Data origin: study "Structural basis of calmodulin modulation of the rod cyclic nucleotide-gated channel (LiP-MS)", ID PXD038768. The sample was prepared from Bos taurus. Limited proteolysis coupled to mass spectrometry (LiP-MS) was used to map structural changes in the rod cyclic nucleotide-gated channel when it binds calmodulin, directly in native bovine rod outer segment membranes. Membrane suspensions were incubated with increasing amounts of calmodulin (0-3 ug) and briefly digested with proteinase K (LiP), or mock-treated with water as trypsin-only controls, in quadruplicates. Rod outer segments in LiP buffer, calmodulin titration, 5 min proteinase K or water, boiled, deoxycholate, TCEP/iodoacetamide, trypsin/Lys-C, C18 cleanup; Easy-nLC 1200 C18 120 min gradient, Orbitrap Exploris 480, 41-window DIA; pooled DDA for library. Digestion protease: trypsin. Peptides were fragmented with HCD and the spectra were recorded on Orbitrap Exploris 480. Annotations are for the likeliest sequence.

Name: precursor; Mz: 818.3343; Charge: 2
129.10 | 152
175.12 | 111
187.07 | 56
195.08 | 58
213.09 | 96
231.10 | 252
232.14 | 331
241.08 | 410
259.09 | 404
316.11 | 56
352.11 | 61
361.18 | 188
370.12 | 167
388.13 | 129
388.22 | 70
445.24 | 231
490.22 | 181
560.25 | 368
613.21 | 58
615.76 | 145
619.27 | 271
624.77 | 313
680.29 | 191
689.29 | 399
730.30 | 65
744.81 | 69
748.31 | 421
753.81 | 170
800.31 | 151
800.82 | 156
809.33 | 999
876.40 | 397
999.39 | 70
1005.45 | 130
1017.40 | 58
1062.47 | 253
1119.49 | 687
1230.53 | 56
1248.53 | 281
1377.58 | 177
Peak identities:
175.12 y(1)
232.14 y(2)
361.18 y(3)
490.22 y(4)
619.27 y(5)
748.31 y(6)
876.40 y(7)
1005.45 y(8)
1062.47 y(9)
1119.49 y(10)
560.25 y(10)++
1248.53 y(11)
624.77 y(11)++
1377.58 y(12)
689.29 y(12)++
753.81 y(13)++
259.09 b(2)
388.13 b(3)
1017.40 b(9)
730.30 y(6)-H2O
1230.53 y(11)-H2O
615.76 y(11)-H2O++
680.29 y(12)-H2O++
744.81 y(13)-H2O++
241.08 b(2)-H2O
370.12 b(3)-H2O
613.21 b(6)-H2O
999.39 b(9)-H2O
231.10 a(2)
809.33 precursor-H2O++
187.07 int. EG
316.11 int. EEG
ID: EEEEGGEKEEEEGR, probability 0.99
Mods: none | Monoisotopic mass: 1634.6544 Da | Precursor error: -0.2 ppm | Matched intensity: 89% | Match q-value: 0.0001 | From protein: Cyclic nucleotide-gated channel beta-1 (CNGB1, Q28181) | Residues: 433-446 | Organism: Bos taurus | Measured neutral mass: 1634.654 Da | Order not fixed by the main ion series: none